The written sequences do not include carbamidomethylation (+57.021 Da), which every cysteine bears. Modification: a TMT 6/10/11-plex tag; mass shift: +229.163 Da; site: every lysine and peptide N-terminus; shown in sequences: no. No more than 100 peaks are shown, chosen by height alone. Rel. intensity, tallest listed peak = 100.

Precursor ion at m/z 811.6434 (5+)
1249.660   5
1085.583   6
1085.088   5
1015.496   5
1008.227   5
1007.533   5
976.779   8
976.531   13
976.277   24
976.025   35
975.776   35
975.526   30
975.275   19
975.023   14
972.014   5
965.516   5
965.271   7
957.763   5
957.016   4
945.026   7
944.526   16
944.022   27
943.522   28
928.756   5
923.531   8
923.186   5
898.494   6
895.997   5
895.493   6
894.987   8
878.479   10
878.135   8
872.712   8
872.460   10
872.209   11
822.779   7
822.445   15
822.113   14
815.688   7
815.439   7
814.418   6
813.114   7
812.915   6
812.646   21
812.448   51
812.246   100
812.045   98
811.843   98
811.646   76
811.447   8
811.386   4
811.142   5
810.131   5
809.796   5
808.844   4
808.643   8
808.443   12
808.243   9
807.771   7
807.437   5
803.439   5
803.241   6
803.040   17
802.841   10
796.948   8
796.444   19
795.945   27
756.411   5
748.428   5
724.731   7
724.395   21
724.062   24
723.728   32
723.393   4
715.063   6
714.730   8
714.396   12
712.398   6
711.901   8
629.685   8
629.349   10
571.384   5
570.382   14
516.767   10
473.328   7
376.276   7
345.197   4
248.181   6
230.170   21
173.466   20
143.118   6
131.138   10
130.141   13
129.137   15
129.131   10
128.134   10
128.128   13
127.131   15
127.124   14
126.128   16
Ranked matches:
  DAGTSSQRPGTPATAPSKPPTPAPAASSGRPEPPK (highly likely)
PTMs: only the fixed ones
Calculated monoisotopic mass: 4053.1852 Da
Mass error: -1.1 ppm
Stretches of unproven order: A2-R8, P9-T11, P12-A15, P16-S17, P20-T21, P22-A23, P24-E32
Assignments: 376.28: y_1 +K, 473.33: y_2 +P, 570.38: y_3 +P, 711.90: y_12^2, 795.95: y_14^2 +PA, 894.99: y_16^2 +PT, 943.52: y_17^2 +P, 629.35: y_17^3, 748.43: y_18^3 +K, 809.80: y_20^3 +PS, 923.19: y_24^3, 1008.23: y_27^3 +PGT, 345.20: b_1 +D, 516.77: b_8^2, 814.42: b_15^2, 1085.09: b_18^2 +PSK, 723.73: b_18^3, 822.11: b_21^3 +PPT, 878.14: b_23^3 +PA, 1015.50: b_8-17, 808.24: p-17^5, 811.65: p^5, 230.17: tag ion, 126.13: tag reporter, 127.12: tag reporter, 127.13: tag reporter, 128.13: tag reporter, 128.13: tag reporter, 129.13: tag reporter, 129.14: tag reporter, 130.14: tag reporter, 131.14: tag reporter, 571.38: y_3 isotope, 629.69: y_17^3 isotope, 712.40: y_12^2 isotope, 724.06: b_18^3 isotope, 724.40: b_18^3 2nd isotope, 724.73: b_18^3 3rd isotope, 796.44: y_14^2 isotope, 796.95: y_14^2 2nd isotope, 808.44: p-17^5 isotope, 808.64: p-17^5 2nd isotope, 808.84: p-17^5 3rd isotope, 810.13: y_20^3 isotope, 811.84: p^5 isotope, 812.05: p^5 2nd isotope, 812.25: p^5 3rd isotope, 822.45: b_21^3 isotope, 822.78: b_21^3 2nd isotope, 895.49: y_16^2 isotope, 896.00: y_16^2 2nd isotope, 944.02: y_17^2 isotope, 944.53: y_17^2 2nd isotope, 945.03: y_17^2 3rd isotope, 1085.58: b_18^2 isotope

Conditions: Sample: Thermochaetoides thermophila. Protease: trypsin. Instrument used: Q Exactive Plus. Fragmentation used: HCD.